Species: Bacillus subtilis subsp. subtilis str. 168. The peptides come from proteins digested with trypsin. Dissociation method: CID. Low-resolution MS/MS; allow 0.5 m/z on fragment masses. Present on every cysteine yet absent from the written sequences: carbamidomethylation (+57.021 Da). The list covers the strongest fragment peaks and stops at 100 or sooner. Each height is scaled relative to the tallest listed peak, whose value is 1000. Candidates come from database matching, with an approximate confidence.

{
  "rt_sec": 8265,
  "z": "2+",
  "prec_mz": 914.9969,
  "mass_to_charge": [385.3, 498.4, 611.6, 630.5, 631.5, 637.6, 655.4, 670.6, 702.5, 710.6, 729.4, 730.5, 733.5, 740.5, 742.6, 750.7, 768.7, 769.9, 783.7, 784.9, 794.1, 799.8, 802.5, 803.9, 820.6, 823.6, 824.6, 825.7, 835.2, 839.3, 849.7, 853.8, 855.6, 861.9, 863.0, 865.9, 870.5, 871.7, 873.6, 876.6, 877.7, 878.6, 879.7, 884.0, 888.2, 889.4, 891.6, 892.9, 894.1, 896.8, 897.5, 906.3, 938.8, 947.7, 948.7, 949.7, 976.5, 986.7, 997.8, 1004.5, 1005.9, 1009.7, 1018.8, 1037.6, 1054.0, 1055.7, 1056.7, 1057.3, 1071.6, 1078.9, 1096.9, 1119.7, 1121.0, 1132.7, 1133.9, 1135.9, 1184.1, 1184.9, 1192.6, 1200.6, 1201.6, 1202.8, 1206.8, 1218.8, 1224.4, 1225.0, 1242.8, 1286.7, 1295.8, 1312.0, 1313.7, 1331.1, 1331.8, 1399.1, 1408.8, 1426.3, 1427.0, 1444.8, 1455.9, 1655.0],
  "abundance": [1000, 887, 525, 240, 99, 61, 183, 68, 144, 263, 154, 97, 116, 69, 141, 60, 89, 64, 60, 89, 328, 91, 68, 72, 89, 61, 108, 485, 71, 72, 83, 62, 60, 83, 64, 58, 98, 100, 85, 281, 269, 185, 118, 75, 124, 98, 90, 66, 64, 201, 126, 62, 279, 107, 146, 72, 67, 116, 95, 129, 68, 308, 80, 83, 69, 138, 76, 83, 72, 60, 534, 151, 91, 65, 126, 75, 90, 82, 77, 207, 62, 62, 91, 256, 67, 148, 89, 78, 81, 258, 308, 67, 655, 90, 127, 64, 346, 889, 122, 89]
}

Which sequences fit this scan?
LEMGSSQSALDVLLPLR - 99%

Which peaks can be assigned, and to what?
- 385.3: y3
- 498.4: y4
- 611.6: y5
- 710.6: y6
- 825.7: y7
- 938.8: y8
- 1009.7: y9
- 1096.9: y10
- 1225.0: y11
- 1312.0: y12
- 1455.9: y14
- 794.1: y15++
- 733.5: b7
- 820.6: b8
- 891.6: b9
- 1004.5: b10
- 1119.7: b11
- 1218.8: b12
- 1331.8: b13
- 1444.8: b14
- 1655.0: b16
- 1078.9: y10-H2O
- 1206.8: y11-H2O
- 802.5: b8-H2O
- 873.6: b9-H2O
- 1200.6: b12-H2O
- 1313.7: b13-H2O
- 906.3: precursor-H2O++
- 1201.6: b12-H2O isotope

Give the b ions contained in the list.
b7, b8, b9, b10, b11, b12, b13, b14 and b16.

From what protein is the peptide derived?
Dimodular nonribosomal peptide synthase (dhbF, P45745), residues 2107 to 2123.

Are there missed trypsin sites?
No, none.